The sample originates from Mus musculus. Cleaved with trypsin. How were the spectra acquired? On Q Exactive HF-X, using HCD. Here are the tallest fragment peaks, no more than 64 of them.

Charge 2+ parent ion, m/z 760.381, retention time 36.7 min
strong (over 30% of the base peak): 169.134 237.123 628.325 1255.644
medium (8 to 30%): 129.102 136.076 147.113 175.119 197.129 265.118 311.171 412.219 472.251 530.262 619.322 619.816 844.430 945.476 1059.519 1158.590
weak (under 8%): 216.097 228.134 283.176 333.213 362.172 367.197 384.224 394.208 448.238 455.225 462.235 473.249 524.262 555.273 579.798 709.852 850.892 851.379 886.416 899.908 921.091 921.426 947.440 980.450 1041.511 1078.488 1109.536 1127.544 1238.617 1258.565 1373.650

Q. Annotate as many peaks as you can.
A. 129.102 = y1-H2O | 136.076 = immonium Y | 147.113 = y1 | 169.134 = internal-PV-CO | 197.129 = internal-PV | 216.097 = internal-NT | 237.123 = a2 | 265.118 = b2 | 311.171 = internal-PVN | 362.172 = b3 | 412.219 = internal-PVNT | 462.235 = y3 | 530.262 = y8(2+) | 579.798 = y9(2+) | 619.322 = y10-H2O(2+) | 619.816 = y10-NH3(2+) | 628.325 = y10(2+) | 709.852 = y11(2+) | 844.430 = y6 | 945.476 = y7 | 1059.519 = y8 | 1158.590 = y9 | 1238.617 = y10-NH3 | 1255.644 = y10 | 1373.650 = b11

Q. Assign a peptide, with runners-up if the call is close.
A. TYPVNTPERWEK
Certainty: almost certain

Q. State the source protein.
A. DnaJ homolog subfamily C member 2 (Dnajc2, P54103), residues 568 to 579.

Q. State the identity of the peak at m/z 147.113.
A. m/z 147.113, ion y1, the last residue (K), charge 1+.

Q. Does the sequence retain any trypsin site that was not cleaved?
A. After R9; 1 in total.